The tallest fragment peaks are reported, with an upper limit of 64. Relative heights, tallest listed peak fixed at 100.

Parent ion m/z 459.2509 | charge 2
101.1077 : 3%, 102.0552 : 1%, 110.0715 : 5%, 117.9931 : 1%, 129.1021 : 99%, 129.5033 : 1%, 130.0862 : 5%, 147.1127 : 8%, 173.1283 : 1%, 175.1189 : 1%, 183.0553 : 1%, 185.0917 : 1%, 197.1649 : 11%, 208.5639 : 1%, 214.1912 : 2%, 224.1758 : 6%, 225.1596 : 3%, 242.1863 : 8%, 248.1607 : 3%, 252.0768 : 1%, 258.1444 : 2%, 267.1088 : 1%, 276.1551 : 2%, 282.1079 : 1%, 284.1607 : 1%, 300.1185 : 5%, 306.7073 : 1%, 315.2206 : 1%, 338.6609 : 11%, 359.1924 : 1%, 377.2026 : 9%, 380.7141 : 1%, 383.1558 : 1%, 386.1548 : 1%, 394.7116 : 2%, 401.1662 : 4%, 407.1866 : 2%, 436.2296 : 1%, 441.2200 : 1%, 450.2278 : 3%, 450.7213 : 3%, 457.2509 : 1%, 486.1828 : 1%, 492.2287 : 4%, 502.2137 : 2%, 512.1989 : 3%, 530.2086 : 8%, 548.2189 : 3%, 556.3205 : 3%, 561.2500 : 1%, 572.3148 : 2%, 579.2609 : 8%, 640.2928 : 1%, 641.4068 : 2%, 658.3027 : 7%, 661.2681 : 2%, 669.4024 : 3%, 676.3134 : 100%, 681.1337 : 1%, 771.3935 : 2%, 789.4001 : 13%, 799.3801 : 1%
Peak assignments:
676.3134	y6
129.1021	y1-18
789.4001	y7
338.6609	y6^2
377.2026	y3
147.1127	y1
530.2086	int PSDTE
242.1863	b2
579.2609	y5
658.3027	y6-18
224.1758	b2-18
300.1185	int PSD
130.0862	y1-17
401.1662	int PSDT
492.2287	y4
225.1596	b2-17
101.1077	a1
771.3935	b7
258.1444	y2-18
276.1551	y2
214.1912	a2
359.1924	y3-18
282.1079	int PSD-18
185.0917	int PS
561.2500	y5-18
102.0552	immonium E
Peptide: KLPSDTEK
Estimated confidence: near certain
PTMs: none; Molecular formula: C39H68N10O15; Calculated mass: 916.4866 Da; Error: +0.7 ppm; Backbone bonds with an ion: 7 of 7; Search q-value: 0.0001; Species: Homo sapiens; Observed mass: 916.487 Da; Order not shown by the fragments: none

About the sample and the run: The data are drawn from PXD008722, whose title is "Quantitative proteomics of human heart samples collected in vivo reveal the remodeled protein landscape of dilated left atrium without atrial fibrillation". Origin (species): Homo sapiens. Experimental condition: material: right atrium biopsy; clinical group: mitral valve regurgitation; fraction: 6. The peptides result from digestion with trypsin. The instrument in this experiment was Q Exactive; ions were fragmented by HCD.